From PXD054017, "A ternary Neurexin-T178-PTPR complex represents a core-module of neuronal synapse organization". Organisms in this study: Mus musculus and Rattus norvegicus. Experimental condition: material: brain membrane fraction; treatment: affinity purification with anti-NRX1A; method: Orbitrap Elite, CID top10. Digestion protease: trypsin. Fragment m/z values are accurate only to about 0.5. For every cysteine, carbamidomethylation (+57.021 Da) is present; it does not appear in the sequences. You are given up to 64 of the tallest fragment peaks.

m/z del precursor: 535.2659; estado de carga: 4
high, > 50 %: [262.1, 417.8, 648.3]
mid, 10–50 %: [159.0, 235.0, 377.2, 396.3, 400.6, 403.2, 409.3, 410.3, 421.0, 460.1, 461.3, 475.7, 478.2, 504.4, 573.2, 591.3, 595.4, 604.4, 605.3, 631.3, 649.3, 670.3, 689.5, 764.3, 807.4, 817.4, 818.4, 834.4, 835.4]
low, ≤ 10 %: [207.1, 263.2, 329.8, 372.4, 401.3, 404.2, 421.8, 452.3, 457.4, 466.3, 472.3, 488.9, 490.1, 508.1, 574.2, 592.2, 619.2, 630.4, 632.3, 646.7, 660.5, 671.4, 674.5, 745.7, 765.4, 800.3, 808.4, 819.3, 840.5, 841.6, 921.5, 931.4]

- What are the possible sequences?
  TVRDSDSGLEQMSIGHHIR
Probability correct: 0.99
Could also be: -

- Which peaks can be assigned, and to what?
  {"y10(3+)": 403.2, "b9-18(2+)": 457.4, "y12(3+)": 460.1, "b9(2+)": 466.3, "b4": 472.3, "y10(2+)": 604.4, "y5": 619.2, "y17(3+)": 646.7, "b12(2+)": 660.5, "b6": 674.5, "y12(2+)": 689.5, "b8-18": 800.3, "b8": 818.4, "y15(2+)": 834.4, "b9": 931.4}